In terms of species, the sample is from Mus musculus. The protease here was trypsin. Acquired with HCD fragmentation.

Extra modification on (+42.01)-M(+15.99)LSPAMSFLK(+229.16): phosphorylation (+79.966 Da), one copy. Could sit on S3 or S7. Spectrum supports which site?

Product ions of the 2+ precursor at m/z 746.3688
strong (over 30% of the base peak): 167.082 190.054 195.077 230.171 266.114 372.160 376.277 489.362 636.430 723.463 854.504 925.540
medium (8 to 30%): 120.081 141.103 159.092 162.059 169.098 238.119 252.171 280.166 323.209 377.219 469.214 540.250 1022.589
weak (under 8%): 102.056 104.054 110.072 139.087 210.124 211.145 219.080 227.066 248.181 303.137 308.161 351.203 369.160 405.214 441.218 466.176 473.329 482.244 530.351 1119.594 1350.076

Site: S3. Peptide: (+42.01)-M(+15.99)LS(+79.97)PAMSFLK(+229.16). The ions y4 at 723.463, y5 at 854.504 and y6 at 925.540 fit S3 and not S7.

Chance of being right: 99%
Peak assignments:
104.054 imm M
120.081 imm F
141.103 PA-28 internal
162.059 a1
169.098 PA internal
190.054 b1
219.080 MS internal
230.171 intact tag
303.137 b2
372.160 b3-98
376.277 y1
469.214 b4-98
489.362 y2
540.250 b5-98
636.430 y3
723.463 y4
854.504 y5
925.540 y6
1022.589 y7